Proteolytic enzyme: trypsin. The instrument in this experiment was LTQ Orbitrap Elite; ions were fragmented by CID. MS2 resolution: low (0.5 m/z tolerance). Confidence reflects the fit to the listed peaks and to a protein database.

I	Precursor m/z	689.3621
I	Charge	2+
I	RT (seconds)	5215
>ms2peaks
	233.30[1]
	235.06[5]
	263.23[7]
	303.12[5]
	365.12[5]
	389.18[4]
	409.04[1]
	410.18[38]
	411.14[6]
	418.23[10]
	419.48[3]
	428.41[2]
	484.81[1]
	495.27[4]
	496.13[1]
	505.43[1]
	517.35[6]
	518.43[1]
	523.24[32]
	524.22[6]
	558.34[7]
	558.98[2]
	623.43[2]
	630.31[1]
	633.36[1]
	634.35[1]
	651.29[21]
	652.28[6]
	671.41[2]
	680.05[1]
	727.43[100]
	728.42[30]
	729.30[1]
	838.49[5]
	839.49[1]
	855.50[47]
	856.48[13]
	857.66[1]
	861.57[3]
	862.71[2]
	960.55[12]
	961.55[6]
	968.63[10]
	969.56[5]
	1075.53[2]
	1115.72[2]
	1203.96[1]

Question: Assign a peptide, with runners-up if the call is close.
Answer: DFFIQPIVDQR
P(correct): 0.99
Competing matches: n/a

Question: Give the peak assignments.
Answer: {"a2": 235.06, "b2": 263.23, "y2": 303.12, "b3": 410.18, "b3 isotope": 411.14, "y3": 418.23, "y7-H2O 2+": 419.48, "a4": 495.27, "y4": 517.35, "y4 isotope": 518.43, "b4": 523.24, "b4 isotope": 524.22, "y9 2+": 558.34, "b5-H2O": 633.36, "b5": 651.29, "b5 isotope": 652.28, "y6": 727.43, "y6 isotope": 728.42, "y7-NH3": 838.49, "y7-NH3 isotope": 839.49, "y7": 855.50, "y7 isotope": 856.48, "b7": 861.57, "b8": 960.55, "b8 isotope": 961.55, "y8": 968.63, "y8 isotope": 969.56, "b9": 1075.53, "y9": 1115.72}

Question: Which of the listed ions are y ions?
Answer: y2, y3, y4, y6, y7, y8 and y9.

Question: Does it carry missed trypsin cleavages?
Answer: Missed sites: 0.